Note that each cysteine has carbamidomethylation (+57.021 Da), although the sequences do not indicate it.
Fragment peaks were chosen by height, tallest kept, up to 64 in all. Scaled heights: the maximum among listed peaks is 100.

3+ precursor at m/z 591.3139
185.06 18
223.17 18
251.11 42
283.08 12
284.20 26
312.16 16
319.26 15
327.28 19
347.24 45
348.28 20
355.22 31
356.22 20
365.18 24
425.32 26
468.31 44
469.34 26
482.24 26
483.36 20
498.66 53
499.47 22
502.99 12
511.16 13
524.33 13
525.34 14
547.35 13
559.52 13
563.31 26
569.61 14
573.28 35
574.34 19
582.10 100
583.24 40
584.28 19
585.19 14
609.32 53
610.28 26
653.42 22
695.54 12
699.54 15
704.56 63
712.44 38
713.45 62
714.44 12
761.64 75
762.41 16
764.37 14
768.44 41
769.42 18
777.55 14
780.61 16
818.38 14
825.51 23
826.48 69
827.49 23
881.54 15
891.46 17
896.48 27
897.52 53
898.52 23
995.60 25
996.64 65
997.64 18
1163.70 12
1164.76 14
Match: HLNPFPANLDEVLHR
Confidence in the match: 99%
Also possible: none
Modifications: none
Molecular formula: C80H122N24O22
Calculated monoisotopic mass: 1770.9166 Da
Precursor mass error: +1.9 ppm
Bond coverage: 10 of 14
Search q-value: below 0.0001
Precursor neutral mass: 1770.920 Da
Peak labels: 312.16 y2 | 425.32 y3 | 524.33 y4 | 653.42 y5 | 768.44 y6 | 881.54 y7 | 995.60 y8 | 498.66 y8++ | 1163.70 y10 | 582.10 y10++ | 704.56 y12++ | 761.64 y13++ | 251.11 b2 | 365.18 b3 | 609.32 b5 | 777.55 b7 | 891.46 b8 | 502.99 b9++ | 695.54 y12-H2O++ | 347.24 b3-H2O | 223.17 a2 | 610.28 b5 isotope | 769.42 y6 isotope

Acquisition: The sample comes from Cutibacterium granulosum DSM 20700. The proteins had been digested by trypsin. Fragmentation was carried out by CID, with Orbitrap Fusion Lumos as the instrument. Fragment tolerance: 0.5 m/z.